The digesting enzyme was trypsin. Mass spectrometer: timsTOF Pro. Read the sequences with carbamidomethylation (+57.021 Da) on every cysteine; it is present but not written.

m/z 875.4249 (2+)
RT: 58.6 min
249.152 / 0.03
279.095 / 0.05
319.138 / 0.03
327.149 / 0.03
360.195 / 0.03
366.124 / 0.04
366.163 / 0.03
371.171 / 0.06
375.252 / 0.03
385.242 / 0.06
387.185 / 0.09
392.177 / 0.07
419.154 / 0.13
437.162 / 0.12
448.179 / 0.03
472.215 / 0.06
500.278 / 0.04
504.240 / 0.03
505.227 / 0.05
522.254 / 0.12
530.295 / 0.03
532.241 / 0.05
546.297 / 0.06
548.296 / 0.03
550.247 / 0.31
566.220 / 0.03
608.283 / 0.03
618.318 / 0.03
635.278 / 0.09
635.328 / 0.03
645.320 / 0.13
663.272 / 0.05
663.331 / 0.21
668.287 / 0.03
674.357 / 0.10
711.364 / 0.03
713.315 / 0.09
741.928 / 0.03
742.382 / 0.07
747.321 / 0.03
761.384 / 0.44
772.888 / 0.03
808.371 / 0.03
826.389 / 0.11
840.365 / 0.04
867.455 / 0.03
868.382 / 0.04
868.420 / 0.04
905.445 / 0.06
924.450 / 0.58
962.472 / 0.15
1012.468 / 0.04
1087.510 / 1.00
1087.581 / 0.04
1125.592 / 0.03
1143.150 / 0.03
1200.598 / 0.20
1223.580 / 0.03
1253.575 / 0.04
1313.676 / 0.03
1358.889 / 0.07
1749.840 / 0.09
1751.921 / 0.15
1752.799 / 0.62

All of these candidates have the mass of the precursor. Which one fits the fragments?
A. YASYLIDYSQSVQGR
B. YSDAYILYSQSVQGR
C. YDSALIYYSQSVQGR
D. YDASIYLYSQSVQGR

Best fit: C
Ion matches (b and y): 7 for A, 10 for B, 14 for C and 12 for D.

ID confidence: 0.99
Peaks accounted for: b2 at 279.10, y3 at 360.20, b3 at 366.12, SALI internal at 385.24, DSAL internal at 387.19, b4-H2O at 419.15, b4 at 437.16, a5 at 522.25, b5-H2O at 532.24, y5 at 546.30, b5 at 550.25, b6-H2O at 645.32, b6 at 663.33, y6 at 674.36, y7 at 761.38, b7-H2O at 808.37, b7 at 826.39, y8 at 924.45, y9 at 1087.51, y10 at 1200.60, y11 at 1313.68, p at 1749.84